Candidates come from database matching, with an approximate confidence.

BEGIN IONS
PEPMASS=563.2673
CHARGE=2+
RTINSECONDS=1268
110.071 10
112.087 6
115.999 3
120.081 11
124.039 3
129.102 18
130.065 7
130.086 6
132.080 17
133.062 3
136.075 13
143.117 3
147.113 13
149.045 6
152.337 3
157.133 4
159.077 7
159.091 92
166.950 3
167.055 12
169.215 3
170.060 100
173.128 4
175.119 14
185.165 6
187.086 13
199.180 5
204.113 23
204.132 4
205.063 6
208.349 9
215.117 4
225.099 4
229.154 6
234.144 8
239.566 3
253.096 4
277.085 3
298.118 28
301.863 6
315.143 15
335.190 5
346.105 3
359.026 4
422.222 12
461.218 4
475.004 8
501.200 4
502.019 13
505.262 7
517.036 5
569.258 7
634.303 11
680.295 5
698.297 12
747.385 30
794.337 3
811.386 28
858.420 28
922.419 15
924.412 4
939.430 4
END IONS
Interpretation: WQIEM[+15.9949]STSK
Reliability: 0.99
Molecular formula: C48H76N12O17S; Theoretical neutral mass: 1124.5172 Da; Mass error: +2.5 ppm; Matched intensity: 43%; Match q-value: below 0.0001
What each peak is: y1 at 147.113; y2 at 234.144; y3 at 335.190; y4 at 422.222; y5 at 569.258; y6 at 698.297; y7 at 811.386; y8 at 939.430; b2 at 315.143; y1-H2O at 129.102; y1-NH3 at 130.086; y6-CH4SO at 634.303; y6-H2O at 680.295; y7-CH4SO at 747.385; y8-NH3 at 922.419; y8-H2O^2 at 461.218; b2-NH3 at 298.118; imm W at 159.091

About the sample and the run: Proteins were subjected to digestion with trypsin. Note that the data were acquired on Q Exactive with HCD fragmentation.